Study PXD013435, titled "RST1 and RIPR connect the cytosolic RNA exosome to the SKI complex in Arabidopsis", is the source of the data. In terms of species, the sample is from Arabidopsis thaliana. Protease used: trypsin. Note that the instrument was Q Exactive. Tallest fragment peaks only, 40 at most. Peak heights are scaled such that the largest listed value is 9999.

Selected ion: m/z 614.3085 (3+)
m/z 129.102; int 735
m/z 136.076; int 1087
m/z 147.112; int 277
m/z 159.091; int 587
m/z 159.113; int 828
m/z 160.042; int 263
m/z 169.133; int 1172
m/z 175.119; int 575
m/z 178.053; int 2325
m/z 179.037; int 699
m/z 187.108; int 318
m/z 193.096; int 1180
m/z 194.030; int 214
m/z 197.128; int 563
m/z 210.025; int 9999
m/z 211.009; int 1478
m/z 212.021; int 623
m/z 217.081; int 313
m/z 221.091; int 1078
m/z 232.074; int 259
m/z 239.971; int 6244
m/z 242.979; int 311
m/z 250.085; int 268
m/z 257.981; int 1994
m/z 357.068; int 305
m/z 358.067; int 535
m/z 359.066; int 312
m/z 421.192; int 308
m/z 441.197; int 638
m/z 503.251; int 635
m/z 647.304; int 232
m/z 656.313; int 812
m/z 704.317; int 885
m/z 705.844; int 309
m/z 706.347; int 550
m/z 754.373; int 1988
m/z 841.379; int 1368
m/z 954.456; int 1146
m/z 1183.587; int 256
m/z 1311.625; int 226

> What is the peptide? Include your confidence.
GYIPVEDILHGEEVDR, 99%

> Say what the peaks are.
[(754.37, "y13++"), (841.38, "y7"), (193.10, "a2"), (954.46, "y8"), (136.08, "immonium Y"), (221.09, "b2"), (704.32, "y6"), (656.31, "y11++"), (441.20, "int(PVED)"), (503.25, "y13+++"), (175.12, "y1"), (705.84, "y12++"), (421.19, "y7++"), (647.30, "y5"), (1311.63, "y11")]